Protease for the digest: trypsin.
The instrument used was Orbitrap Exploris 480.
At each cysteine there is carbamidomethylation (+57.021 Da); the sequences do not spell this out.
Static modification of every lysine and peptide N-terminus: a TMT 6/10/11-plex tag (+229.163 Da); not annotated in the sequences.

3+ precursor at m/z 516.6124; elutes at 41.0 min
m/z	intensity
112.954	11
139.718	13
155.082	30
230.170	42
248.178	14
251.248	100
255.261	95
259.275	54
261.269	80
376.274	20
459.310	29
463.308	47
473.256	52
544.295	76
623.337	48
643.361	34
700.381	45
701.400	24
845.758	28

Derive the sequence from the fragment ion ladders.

The precursor's neutral mass is 1546.815 Da, given m/z 516.6124 and charge 3+.

y-ion series, C-terminus onward, starting at 19.018 (water plus a proton):
y1 376.274: +357.256 = K(+229.16)
y2 463.308: +87.034 = S
y3 623.337: +160.029 = C(+57.02)
End of the y ladder to MH+: 924.49 = a gap, left open

In the b series, reading runs from the N-terminus and begins at a proton (1.007):
b2 473.256: +472.249 = a gap that could be D + Q, or E + N, or G + W, after taking off the terminal +229.16
b3 544.295: +71.039 = A
b4 643.361: +99.066 = V
b5 700.381: +57.020 = G

b 700.381 plus y 623.337 differs from the neutral mass plus two protons by 225.11 = a gap that could be P + Q

Together the steps give (472.249 Da)AVG(225.11 Da)CSK, with each open stretch written as its mass.

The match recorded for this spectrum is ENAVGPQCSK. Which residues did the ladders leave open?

472.249 Da is [TMT6plex]-EN, whose residues add up to 472.248.
225.11 Da is PQ, whose residues add up to 225.111.
Whole peptide: calculated 1546.818 Da, measured 1546.815.

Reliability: high, 99%
Peaks accounted for: 230.170 intact tag | 376.274 y1 | 463.308 y2 | 473.256 b2 | 544.295 b3 | 623.337 y3 | 643.361 b4 | 700.381 b5